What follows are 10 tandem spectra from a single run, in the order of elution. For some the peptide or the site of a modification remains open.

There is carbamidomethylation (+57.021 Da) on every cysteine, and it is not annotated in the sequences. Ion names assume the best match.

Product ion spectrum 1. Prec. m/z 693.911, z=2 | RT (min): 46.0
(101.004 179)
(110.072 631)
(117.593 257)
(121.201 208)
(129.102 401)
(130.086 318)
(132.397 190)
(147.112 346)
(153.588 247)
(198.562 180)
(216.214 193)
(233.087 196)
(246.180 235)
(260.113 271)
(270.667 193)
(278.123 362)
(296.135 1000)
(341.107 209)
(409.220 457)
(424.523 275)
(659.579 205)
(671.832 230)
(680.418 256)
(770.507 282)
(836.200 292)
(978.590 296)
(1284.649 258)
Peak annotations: 110.072 -> immonium H | 129.102 -> y1-H2O+ | 130.086 -> y1-NH3+ | 147.112 -> y1+ | 246.180 -> y2+ | 278.123 -> b3-H2O+ | 296.135 -> b3+ | 409.220 -> b4+ | 770.507 -> y7+ | 978.590 -> y9+
Ranking: {"ASHLAHVILQAVK": "90%"}

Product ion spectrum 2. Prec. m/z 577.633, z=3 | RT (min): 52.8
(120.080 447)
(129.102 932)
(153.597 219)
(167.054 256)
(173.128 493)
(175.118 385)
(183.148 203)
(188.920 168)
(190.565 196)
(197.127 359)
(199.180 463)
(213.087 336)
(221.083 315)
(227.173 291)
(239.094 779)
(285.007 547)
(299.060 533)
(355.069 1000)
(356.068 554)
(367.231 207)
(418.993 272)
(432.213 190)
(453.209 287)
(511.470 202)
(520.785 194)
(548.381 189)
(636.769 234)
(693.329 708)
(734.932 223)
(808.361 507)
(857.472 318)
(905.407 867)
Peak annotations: 120.080 -> immonium F | 175.118 -> y1+ | 367.231 -> internal PVIG | 432.213 -> y4+ | 453.209 -> y8++ | 693.329 -> y6+ | 808.361 -> y7+ | 905.407 -> y8+
Ranking: {"MKPVIGVTPDFNAGER": "90%"}

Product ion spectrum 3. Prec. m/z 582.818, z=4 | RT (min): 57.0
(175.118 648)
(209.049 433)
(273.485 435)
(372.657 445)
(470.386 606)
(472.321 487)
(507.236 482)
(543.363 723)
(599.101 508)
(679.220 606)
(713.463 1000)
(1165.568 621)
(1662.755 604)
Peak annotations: 175.118 -> y1+ | 472.321 -> y4+ | 543.363 -> y5+ | 713.463 -> y7+
Ranking: {"AGAIAHGVAPHDDFKQGLALALR": "60%"}

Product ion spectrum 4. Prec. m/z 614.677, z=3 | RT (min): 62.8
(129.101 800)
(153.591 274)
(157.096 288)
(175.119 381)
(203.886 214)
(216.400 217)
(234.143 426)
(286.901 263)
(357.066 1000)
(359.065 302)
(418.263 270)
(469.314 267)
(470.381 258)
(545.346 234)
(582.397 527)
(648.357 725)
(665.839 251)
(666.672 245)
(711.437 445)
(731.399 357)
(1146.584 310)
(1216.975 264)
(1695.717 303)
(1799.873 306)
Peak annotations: 129.101 -> y1-H2O+ | 234.143 -> y2+ | 418.263 -> y4+ | 469.314 -> b5+ | 582.397 -> b6+ | 648.357 -> y6+ | 711.437 -> b7+ | 731.399 -> y7-H2O+
Ranking: {"KVGALLELDGPTTEALSK": "90%"}

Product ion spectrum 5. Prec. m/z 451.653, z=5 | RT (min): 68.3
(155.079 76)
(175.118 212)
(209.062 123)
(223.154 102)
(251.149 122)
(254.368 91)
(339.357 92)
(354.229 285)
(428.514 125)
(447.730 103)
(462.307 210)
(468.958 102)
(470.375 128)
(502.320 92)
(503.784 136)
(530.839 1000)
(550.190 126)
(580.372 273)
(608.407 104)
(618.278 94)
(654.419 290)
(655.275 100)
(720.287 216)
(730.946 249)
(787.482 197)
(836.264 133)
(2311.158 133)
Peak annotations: 155.079 -> internal GP | 175.118 -> y1+ | 223.154 -> internal HL-CO | 251.149 -> internal HL | 354.229 -> y9+++ | 462.307 -> y8++ | 530.839 -> y9++ | 580.372 -> y10++ | 654.419 -> y6+ | 730.946 -> y13++ | 787.482 -> y14++
Ranking: {"IEDDAHLGPFVHLRPGVLIR": "90%"}

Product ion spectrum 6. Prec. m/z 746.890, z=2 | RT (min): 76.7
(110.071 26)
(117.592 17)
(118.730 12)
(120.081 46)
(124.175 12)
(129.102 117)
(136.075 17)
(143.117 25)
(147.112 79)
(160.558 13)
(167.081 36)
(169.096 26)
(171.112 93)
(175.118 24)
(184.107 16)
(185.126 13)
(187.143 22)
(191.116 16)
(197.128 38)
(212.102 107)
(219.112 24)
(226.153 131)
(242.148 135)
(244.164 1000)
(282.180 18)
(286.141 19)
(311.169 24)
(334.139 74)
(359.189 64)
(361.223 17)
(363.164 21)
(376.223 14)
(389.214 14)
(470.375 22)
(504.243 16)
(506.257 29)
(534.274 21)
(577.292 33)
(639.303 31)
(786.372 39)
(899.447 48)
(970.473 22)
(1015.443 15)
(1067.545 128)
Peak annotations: 120.081 -> immonium F | 175.118 -> y1+ | 187.143 -> a2+ | 197.128 -> b2-H2O+ | 506.257 -> b5-NH3+ | 534.274 -> y9++ | 577.292 -> b6-NH3+ | 639.303 -> y5+ | 786.372 -> y6+ | 899.447 -> y7+ | 1067.545 -> y9+
Ranking: {"LTPNPALFTEFSR": "90%"}

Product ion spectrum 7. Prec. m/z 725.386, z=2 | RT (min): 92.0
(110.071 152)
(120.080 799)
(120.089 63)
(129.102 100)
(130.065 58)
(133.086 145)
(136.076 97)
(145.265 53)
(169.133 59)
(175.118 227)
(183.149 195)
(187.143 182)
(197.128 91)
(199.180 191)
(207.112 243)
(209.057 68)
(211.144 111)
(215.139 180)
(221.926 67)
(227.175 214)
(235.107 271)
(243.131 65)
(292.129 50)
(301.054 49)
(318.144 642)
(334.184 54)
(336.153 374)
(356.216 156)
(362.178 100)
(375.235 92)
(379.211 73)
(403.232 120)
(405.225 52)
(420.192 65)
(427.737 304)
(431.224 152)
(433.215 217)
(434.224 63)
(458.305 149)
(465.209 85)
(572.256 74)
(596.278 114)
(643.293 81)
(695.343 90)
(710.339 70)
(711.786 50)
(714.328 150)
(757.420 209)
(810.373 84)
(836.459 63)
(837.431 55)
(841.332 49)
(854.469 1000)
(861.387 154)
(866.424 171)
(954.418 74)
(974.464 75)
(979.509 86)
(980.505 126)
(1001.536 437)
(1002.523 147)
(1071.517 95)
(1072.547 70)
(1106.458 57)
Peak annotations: 120.080 -> immonium F | 175.118 -> y1+ | 187.143 -> internal TI-CO | 197.128 -> internal TI-H2O | 199.180 -> internal LL-CO | 207.112 -> a2+ | 215.139 -> internal TI | 227.175 -> internal LL | 235.107 -> b2+ | 318.144 -> b3-H2O+ | 336.153 -> b3+ | 379.211 -> y7++ | 427.737 -> y8++ | 431.224 -> b4-H2O+ | 458.305 -> y4+ | 757.420 -> y7+ | 836.459 -> y8-H2O+ | 854.469 -> y8+ | 974.464 -> b9-H2O+ | 1001.536 -> y9+
Ranking: {"SFTIFPPSDLLGR": "99%"}

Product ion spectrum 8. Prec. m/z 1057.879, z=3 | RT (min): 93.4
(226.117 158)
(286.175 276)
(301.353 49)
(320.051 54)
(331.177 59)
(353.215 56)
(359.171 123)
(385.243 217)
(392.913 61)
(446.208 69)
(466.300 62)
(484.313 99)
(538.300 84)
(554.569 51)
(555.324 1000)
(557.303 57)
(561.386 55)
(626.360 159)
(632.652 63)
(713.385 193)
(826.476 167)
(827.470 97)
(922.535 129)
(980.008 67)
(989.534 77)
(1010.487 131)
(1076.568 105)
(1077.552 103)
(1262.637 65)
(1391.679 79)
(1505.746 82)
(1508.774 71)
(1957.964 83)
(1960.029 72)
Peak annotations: 226.117 -> internal PQ | 286.175 -> b3+ | 359.171 -> internal PFN | 385.243 -> b4+ | 466.300 -> b5-H2O+ | 484.313 -> b5+ | 538.300 -> y5-NH3+ | 555.324 -> y5+ | 626.360 -> y6+ | 713.385 -> y7+ | 826.476 -> y8+ | 989.534 -> y9+ | 1076.568 -> y10+ | 1262.637 -> y12+ | 1957.964 -> y18+
Ranking: {"TIAVVPFNSIATPQVQDQGESYLSAPPSVR": "90%"}

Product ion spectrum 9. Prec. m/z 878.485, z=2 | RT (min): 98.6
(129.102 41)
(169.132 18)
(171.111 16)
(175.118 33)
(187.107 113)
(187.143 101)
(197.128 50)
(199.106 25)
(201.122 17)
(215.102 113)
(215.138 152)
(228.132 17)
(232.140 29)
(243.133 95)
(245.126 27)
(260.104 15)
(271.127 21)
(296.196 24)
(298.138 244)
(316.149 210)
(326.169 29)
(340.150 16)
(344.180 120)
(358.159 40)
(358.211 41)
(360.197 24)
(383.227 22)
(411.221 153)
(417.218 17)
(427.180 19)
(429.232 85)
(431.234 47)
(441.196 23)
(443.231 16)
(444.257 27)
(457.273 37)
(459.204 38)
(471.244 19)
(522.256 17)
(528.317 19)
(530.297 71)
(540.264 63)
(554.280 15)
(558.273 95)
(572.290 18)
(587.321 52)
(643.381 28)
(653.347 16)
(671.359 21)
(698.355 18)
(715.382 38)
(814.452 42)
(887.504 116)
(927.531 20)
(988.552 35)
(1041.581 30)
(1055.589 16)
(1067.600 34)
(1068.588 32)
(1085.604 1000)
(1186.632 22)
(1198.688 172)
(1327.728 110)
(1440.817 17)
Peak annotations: 171.111 -> internal VA | 175.118 -> y1+ | 187.107 -> a2+ | 187.143 -> internal TL-CO | 197.128 -> internal TL-H2O | 199.106 -> internal PT | 201.122 -> internal VT | 215.102 -> b2+ | 215.138 -> internal TL | 232.140 -> y2+ | 243.133 -> internal LE | 245.126 -> internal PF | 298.138 -> b3-H2O+ | 316.149 -> b3+ | 326.169 -> internal TLE-H2O | 344.180 -> internal TLE | 358.211 -> internal PFI | 360.197 -> y3+ | 411.221 -> b4-H2O+ | 429.232 -> b4+ | 431.234 -> y4+ | 444.257 -> y8++ | 528.317 -> internal PFIVA | 530.297 -> y5+ | 540.264 -> b5-H2O+ | 558.273 -> b5+ | 643.381 -> y6+ | 653.347 -> b6-H2O+ | 671.359 -> b6+ | 887.504 -> y8+ | 988.552 -> y9+ | 1067.600 -> y10-H2O+ | 1068.588 -> y10-NH3+ | 1085.604 -> y10+ | 1198.688 -> y11+ | 1327.728 -> y12+ | 1440.817 -> y13+
Ranking: {"DVTLELPTPFIVAQGR": "99%"}
Probably co-isolated: EAKPVYDLDSVQVMQLVQGLNAGR (3+, m/z 877.46): 417.218 -> y4+ | 587.321 -> y6+ | 715.382 -> y7+ | 814.452 -> y8+ | 927.531 -> y9+ | 1055.589 -> y10+ | 1186.632 -> y11+

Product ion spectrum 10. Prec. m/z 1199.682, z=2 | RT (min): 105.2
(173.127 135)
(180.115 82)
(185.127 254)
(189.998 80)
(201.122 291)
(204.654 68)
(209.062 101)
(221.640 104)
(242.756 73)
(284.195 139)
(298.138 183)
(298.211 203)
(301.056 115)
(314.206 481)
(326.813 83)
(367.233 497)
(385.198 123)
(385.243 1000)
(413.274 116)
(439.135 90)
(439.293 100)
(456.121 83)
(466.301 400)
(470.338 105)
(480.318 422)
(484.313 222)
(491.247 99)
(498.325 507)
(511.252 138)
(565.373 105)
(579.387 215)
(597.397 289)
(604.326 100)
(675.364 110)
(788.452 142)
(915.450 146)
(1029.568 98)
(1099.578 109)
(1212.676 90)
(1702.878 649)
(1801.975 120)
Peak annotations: 173.127 -> a2+ | 185.127 -> internal IA | 201.122 -> b2+ | 284.195 -> internal AIV | 298.138 -> internal PEA | 298.211 -> internal IIA | 314.206 -> b3+ | 367.233 -> b4-H2O+ | 385.243 -> b4+ | 480.318 -> b5-H2O+ | 491.247 -> y4+ | 498.325 -> b5+ | 511.252 -> internal PEAAAA | 579.387 -> b6-H2O+ | 597.397 -> b6+ | 604.326 -> y5+ | 675.364 -> y6+ | 788.452 -> y7+ | 1702.878 -> y16+ | 1801.975 -> y17+
Ranking: {"SIIAIVVPEAAAAYQILALNTEK": "90%"}

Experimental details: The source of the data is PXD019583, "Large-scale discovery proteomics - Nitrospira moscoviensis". The sample comes from Nitrospira moscoviensis. Sample details: run type: fraction series; strain: M-1; genome: NZ_CP011801.1; material: cells; medium: NOB mineral salts medium with nitrite; setting: membrane bioreactor, steady state; extract: soluble protein fraction, high pH reversed-phase fractionated; fraction: high pH fraction 7. Digest: trypsin. Tandem mass spectra were obtained on Q Exactive.